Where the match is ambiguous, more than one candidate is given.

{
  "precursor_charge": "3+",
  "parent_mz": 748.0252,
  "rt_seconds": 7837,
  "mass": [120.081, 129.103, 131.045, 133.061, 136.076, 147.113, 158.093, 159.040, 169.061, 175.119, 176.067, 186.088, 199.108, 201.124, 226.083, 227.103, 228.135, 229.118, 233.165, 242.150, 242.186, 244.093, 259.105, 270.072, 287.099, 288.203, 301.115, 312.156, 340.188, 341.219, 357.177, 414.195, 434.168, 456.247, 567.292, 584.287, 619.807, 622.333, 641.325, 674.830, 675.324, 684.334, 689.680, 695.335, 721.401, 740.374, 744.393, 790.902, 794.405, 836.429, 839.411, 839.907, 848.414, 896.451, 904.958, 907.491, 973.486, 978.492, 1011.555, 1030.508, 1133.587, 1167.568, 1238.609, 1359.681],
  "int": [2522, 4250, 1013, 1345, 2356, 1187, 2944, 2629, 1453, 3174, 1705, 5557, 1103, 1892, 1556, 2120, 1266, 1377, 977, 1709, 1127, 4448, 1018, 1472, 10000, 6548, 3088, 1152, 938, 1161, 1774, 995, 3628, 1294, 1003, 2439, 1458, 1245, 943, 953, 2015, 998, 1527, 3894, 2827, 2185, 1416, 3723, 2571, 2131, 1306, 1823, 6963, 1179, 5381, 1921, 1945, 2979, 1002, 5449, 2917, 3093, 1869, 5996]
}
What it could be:
* [Carbamyl]-DQFLDTLQAHGHDVNSFVR [very high, 99%]
Mods: carbamylation on the N-terminus | Monoisotopic mass: 2241.0563 Da | Precursor mass error: -1.1 ppm | Matched intensity: 54% | Source protein: Condensin complex subunit 1 (NCAPD2, Q15021) | Location: 363-381 | Precursor neutral mass: 2241.054 Da
Identified fragments: 175.119 [y1]; 622.333 [y5]; 721.401 [y6]; 836.429 [y7]; 973.486 [y8]; 1030.508 [y9]; 1167.568 [y10]; 584.287 [y10(2+)]; 1238.609 [y11]; 619.807 [y11(2+)]; 740.374 [y13(2+)]; 790.902 [y14(2+)]; 848.414 [y15(2+)]; 904.958 [y16(2+)]; 978.492 [y17(2+)]; 159.040 [b1]; 287.099 [b2]; 434.168 [b3]; 158.093 [y1-NH3]; 674.830 [y12-H2O(2+)]; 675.324 [y12-NH3(2+)]; 839.411 [y15-H2O(2+)]; 839.907 [y15-NH3(2+)]; 896.451 [y16-NH3(2+)]; 270.072 [b2-NH3]; 131.045 [a1]; 259.105 [a2]; 201.124 [internal LD-CO]; 229.118 [internal LD]; 242.150 [internal LQ]; 120.081 [imm F]

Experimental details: The sample was taken from Homo sapiens. Proteolysis: trypsin. Fragmentation: HCD.